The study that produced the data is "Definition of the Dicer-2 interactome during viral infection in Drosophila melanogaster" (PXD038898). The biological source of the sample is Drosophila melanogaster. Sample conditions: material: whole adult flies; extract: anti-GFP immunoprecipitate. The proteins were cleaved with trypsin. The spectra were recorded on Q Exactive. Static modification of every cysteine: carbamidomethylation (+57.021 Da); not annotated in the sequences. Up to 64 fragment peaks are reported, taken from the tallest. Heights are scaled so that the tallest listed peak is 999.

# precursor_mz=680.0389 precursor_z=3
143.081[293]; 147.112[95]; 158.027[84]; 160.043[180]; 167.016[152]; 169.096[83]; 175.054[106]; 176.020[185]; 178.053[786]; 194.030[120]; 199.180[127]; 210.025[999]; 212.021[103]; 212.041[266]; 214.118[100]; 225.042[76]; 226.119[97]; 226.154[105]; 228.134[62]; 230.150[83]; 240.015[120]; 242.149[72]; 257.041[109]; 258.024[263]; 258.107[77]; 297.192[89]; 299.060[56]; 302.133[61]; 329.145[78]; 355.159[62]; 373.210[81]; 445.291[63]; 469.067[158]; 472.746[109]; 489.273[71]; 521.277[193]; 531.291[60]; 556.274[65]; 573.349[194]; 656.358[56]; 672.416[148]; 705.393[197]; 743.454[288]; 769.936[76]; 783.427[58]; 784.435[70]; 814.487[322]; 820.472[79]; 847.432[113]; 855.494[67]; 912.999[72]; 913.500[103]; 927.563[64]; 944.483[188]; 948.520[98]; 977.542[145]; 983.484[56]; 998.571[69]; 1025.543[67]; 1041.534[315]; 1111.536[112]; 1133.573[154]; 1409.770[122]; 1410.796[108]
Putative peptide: AAADATKPEQQLAAVQAARK [firm]
Modifications: none
Calculated mass: 2037.0967 Da
Mass error: -0.9 ppm
Share of listed intensity explained: 30%
Bond coverage: 13 of 19
Taxon: Drosophila melanogaster
Order taken from the database: A5-K7, P8-Q10, A17-R19
Fragment ions: b2 (143.081) | y1 (147.112) | b3 (214.118) | int(AAV) (242.149) | int(AAD) (258.107) | b4 (329.145) | int(PEQ) (355.159) | y4 (445.291) | b11^2 (556.274) | y5 (573.349) | y19^3 (656.358) | y6 (672.416) | y13^2 (705.393) | y7 (743.454) | y8 (814.487) | y16^2 (855.494) | y17^2 (912.999) | y17^2+i (913.500) | y9 (927.563) | y18^2 (948.520) | b10 (983.484) | b11 (1111.536) | y13 (1409.770)